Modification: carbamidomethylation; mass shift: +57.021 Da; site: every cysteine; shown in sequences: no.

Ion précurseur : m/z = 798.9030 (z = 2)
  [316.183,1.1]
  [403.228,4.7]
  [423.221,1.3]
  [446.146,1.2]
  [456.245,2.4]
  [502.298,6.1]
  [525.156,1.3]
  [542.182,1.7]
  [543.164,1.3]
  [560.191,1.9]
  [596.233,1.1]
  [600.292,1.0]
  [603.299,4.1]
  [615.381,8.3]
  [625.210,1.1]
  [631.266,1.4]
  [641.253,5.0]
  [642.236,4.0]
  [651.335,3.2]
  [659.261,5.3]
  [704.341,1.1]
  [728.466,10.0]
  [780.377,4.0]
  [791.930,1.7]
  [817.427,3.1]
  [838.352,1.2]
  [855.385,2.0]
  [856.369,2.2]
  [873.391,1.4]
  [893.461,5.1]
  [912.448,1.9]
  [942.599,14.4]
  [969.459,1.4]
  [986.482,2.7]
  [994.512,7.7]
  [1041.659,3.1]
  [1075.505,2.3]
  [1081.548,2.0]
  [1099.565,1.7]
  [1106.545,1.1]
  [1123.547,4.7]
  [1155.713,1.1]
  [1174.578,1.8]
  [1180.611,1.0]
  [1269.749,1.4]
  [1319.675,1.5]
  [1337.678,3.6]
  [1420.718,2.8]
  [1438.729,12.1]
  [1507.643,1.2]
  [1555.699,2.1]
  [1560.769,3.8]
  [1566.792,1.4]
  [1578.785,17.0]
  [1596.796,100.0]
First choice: SATK[+86.0368]ETLEEVFEK [0.90]
Monoisotopic mass: 1595.7930 Da
Matched intensity: 57%
From protein: Nucleolin (Ncl, P09405)
Protein positions: 497-509
Protein's organism: Mus musculus
Measured neutral mass: 1595.791 Da
Peptide ends: one end was not made by the enzyme
Order not shown by the fragments: S1-A2, F11-K13
Identified fragments: 423.221 (y3), 456.245 (b4-H2O), 603.299 (b5), 651.335 (y5), 704.341 (b6), 780.377 (y6), 817.427 (b7), 893.461 (y7), 994.512 (y8), 1075.505 (b9), 1123.547 (y9), 1174.578 (b10), 1319.675 (y10-H2O), 1337.678 (y10), 1420.718 (y11-H2O), 1438.729 (y11), 1596.796 (prec)

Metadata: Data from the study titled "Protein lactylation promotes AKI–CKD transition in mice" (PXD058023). The sample is from Mus musculus. Sample conditions: material: kidney. The protease used was trypsin. The data come from timsTOF Pro. The software merged each recognised isotope cluster into one peak at charge 1.